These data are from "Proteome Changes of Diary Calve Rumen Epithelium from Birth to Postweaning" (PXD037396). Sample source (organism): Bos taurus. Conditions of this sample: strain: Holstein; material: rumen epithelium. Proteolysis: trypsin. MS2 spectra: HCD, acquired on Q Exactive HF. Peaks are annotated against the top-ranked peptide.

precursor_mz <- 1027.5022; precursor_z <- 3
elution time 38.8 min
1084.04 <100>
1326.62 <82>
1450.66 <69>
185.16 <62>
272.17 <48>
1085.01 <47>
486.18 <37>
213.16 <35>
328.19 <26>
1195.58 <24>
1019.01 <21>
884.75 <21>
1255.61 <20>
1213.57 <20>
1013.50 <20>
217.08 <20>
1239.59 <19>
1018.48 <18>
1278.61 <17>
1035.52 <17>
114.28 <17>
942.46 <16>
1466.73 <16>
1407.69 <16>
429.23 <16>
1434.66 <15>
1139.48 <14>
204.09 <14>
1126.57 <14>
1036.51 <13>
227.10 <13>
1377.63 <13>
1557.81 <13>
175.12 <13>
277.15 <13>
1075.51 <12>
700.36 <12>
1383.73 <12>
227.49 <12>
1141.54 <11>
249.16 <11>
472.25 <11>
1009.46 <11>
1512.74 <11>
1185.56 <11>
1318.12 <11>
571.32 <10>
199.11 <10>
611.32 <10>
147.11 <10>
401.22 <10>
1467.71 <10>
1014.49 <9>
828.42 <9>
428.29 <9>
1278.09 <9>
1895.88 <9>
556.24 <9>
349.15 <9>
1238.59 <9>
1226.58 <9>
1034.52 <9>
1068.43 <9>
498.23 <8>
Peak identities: y1 +R = 175.12, y2 +P = 272.17, y3 +E = 401.22, y4 +A = 472.25, y5 +V = 571.32, y6 +E = 700.36, y7 +Q = 828.42, y8 +N = 942.46, y9 +A = 1013.50, y10 +L = 1126.57, y11 +E = 1255.61, y12 +K = 1383.73, y13 +E = 1512.74, y19++ = 1035.52, y20++ +P = 1084.04, y21++ +D = 1141.54, y23++ +GS = 1213.57, y24++ +E = 1278.09, y25++ +P = 1326.62, y27++ +DT = 1434.66, b2 +LV = 213.16, b3 +D = 328.19, b4 +T = 429.23, y5-H2O++ = 277.15, y11-NH3 = 1238.59, y20-NH3++ = 1075.51, y25-NH3++ = 1318.12, a2 = 185.16, internal TP = 199.11, internal DT = 217.08, internal PE = 227.10, internal PEGSD = 486.18, internal PSAGQD = 556.24
First choice: LVDTPEGSDPSAGQDVEKELANQEVAEPR
Match probability: 0.90
Chemical formula: C128H206N36O52
Calculated mass: 3079.4582 Da
Precursor error: +8.6 ppm
Explained intensity: 60%
Backbone bonds with an ion: 21 of 28
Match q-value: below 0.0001
From protein: LRR binding FLII interacting protein 1 (LRRFIP1, A0A3Q1MHP5)
Position in protein: 743-771
Species: Bos taurus
Observed mass: 3079.485 Da
Order taken from the database: L1-V2, G7-S8, S11-V16